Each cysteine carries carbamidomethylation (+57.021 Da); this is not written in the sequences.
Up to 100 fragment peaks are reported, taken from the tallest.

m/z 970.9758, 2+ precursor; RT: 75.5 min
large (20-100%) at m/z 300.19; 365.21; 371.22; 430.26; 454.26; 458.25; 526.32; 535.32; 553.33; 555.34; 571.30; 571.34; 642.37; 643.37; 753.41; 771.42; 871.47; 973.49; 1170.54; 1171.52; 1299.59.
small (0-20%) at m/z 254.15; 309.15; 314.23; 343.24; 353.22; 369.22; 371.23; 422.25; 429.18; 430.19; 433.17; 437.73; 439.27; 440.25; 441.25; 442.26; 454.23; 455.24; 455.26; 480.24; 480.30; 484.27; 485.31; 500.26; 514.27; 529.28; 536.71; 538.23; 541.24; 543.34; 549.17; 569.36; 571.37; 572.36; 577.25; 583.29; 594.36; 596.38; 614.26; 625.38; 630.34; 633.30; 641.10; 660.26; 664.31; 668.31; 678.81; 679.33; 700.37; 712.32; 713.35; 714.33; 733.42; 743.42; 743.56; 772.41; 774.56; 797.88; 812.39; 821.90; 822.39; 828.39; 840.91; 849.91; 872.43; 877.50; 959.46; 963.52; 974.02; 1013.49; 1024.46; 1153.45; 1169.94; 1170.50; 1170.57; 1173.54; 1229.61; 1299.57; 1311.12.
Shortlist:
  SLVASLAEPDFVMTDFAK: 0.99
Molecular formula: C88H137N19O28S; Precursor mass error: -11.9 ppm; Bond coverage: 9 of 17; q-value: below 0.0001; Measured neutral mass: 1939.937 Da; Order not fixed by the main ion series: S1-V3, P9-V12, M13-T14, F16-K18
Marked peaks:
* 642.37 = b7
* 771.42 = b8
* 553.33 = b6-H2O
* 458.25 = b5
* 1170.54 = y10
* 371.22 = LVAS internal
* 753.41 = b8-H2O
* 571.34 = b6
* 365.21 = y3
* 300.19 = b3
* 1299.59 = y11
* 440.25 = b5-H2O
* 371.23 = b4
* 1229.61 = b12
* 712.32 = y6
* 577.25 = y10-NH3^2
* 480.24 = y4
* 743.42 = a8
* 353.22 = b4-H2O
* 543.34 = a6
* 812.39 = y15-H2O^2

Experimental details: Sample conditions: organism: Macaca fascicularis; material: sperm. Protein cleavage by trypsin. Analysis was carried out on timsTOF Pro.